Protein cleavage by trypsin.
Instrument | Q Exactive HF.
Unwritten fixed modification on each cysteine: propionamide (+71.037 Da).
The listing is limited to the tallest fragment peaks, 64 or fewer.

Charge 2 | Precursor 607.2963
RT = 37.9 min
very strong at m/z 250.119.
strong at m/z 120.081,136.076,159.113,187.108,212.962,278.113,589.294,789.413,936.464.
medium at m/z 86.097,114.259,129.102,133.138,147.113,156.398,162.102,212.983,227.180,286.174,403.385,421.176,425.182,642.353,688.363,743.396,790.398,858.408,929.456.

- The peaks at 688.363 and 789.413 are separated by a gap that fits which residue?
  Spacing 101.050 -> threonine (T), residue mass 101.048.

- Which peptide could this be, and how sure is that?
  1. NYFTVAQNEK - secure

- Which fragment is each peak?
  {"147.113": "y_1", "589.294": "y_5", "688.363": "y_6", "789.413": "y_7", "278.113": "b_2", "425.182": "b_3", "129.102": "y_1-H2O", "250.119": "a_2", "120.081": "immonium F", "136.076": "immonium Y"}

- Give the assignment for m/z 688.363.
  The peak at m/z 688.363 comes from y_6, that is, the last 6 residues (VAQNEK), charge 1+.

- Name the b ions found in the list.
  b2 and b3.

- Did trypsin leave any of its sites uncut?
  Missed cleavages: none.

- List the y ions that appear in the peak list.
  y1, y5, y6 and y7.